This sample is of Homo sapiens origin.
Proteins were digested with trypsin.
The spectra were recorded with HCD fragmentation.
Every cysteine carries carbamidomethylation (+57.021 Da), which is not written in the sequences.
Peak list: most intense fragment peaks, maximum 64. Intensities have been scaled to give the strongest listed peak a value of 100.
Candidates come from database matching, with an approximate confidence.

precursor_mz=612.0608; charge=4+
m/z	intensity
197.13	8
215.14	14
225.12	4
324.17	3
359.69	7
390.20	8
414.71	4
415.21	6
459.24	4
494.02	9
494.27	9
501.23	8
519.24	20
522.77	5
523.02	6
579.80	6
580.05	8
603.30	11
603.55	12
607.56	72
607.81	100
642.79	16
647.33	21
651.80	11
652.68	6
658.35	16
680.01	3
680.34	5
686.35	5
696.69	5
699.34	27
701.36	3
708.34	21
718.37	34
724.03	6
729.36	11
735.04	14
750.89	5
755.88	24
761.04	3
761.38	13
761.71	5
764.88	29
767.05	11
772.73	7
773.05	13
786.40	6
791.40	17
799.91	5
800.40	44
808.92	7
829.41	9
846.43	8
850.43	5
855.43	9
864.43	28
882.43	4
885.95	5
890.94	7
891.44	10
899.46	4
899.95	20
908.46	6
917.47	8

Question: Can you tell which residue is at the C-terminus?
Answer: K = lysine.

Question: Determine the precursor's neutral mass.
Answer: M = (m/z − 1.00728) × 4 = 2444.214 Da.

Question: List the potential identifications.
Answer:
  ELDDTRASREEILAQAKENEK, very strong

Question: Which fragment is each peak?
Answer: a2 = 215.14, b2-H2O = 225.12, y5++ = 324.17, y6++ = 359.69, y3 = 390.20, y7-H2O++ = 414.71, y7-NH3++ = 415.21, y8++ = 459.24, y4-H2O = 501.23, y4 = 519.24, y18++++ = 522.77, y18++++ 13C = 523.02, y20++++ = 579.80, y20++++ 13C = 580.05, parent-H2O++++ = 607.56, parent-H2O++++ 13C = 607.81, b11-H2O++ = 642.79, y5 = 647.33, b11++ = 651.80, y17+++ = 658.35, y18+++ = 696.69, b12-H2O++ = 699.34, b12++ = 708.34, y6 = 718.37, b19+++ = 724.03, y19+++ = 735.04, b13-H2O++ = 755.88, b13++ = 764.88, b20+++ = 767.05, y20+++ = 772.73, b14-H2O++ = 791.40, b14++ = 800.40, y7-NH3 = 829.41, y7 = 846.43, b15-H2O++ = 855.43, b15++ = 864.43, b16-H2O++ = 890.94, b16-NH3++ = 891.44, y8-H2O = 899.46, b16++ = 899.95, y8 = 917.47